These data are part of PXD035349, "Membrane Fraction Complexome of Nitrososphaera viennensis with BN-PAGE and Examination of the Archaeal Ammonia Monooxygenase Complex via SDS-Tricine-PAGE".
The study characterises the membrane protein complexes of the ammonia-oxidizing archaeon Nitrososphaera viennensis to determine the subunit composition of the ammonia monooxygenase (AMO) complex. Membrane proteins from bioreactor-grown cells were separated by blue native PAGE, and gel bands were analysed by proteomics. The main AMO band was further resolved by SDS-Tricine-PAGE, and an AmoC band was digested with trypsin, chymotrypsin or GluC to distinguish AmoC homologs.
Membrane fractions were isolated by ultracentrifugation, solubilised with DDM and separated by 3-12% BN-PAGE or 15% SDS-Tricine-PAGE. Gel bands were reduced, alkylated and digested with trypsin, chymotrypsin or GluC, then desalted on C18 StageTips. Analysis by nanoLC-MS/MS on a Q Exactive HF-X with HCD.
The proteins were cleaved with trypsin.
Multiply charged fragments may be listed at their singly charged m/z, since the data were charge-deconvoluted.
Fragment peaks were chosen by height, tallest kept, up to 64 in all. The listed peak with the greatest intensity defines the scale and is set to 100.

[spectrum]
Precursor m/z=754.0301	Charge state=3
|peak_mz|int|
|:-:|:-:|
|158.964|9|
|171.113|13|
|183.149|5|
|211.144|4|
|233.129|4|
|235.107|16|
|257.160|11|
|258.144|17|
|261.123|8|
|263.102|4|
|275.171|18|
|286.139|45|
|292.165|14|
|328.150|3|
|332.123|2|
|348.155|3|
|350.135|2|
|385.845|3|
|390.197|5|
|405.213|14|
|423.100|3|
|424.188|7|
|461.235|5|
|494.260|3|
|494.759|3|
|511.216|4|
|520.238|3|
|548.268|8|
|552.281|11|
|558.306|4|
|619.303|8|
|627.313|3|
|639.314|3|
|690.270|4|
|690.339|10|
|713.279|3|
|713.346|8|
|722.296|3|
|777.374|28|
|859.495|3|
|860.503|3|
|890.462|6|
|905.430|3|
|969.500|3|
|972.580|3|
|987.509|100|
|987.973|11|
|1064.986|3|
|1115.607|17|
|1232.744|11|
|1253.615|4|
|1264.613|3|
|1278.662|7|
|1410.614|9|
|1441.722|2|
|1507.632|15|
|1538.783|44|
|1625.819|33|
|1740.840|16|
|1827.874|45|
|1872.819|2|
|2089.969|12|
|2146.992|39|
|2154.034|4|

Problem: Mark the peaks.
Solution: 275.171 (y2+ +QK), 390.197 (y3+ +D), 461.235 (y4+ +A), 548.268 (y5+ +S), 619.303 (y6+ +A), 690.339 (y7+ +A), 777.374 (y8+ +S), 890.462 (y9+ +I), 987.509 (y10+ +P), 494.260 (y10++), 1115.607 (y11+ +K), 558.306 (y11++), 1278.662 (y12+ +Y), 1441.722 (y13+ +Y), 1538.783 (y14+ +P), 1625.819 (y15+ +S), 1740.840 (y16+ +D), 1827.874 (y17+ +S), 987.973 (y18++ +F), 2089.969 (y19+ +D), 2146.992 (y20+ +G), 171.113 (b2+ +LG), 286.139 (b3+ +D), 520.238 (b5+ +FS), 722.296 (b7+ +DS), 257.160 (y2-H2O+), 969.500 (y10-H2O+), 905.430 (y17-H2O++), 1064.986 (y20-H2O++), 258.144 (a3+), 183.149 (internal PI-CO), 211.144 (internal PI), 233.129 (internal PY-CO), 235.107 (internal FS), 261.123 (internal PY), 263.102 (internal DF), 292.165 (internal YK), 332.123 (internal DFS-H2O), 348.155 (internal SPY), 350.135 (internal DFS), 424.188 (internal PYY), 511.216 (internal SPYY), 552.281 (internal PYYK), 494.759 (y10++ iso1)

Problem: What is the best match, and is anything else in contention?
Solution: LGDFSDSPYYKPISAASADQK
Confidence: very high

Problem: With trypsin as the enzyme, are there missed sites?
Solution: No.

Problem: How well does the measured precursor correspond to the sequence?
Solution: The calculated value is m/z 754.0305, and the resulting error is -0.5 ppm.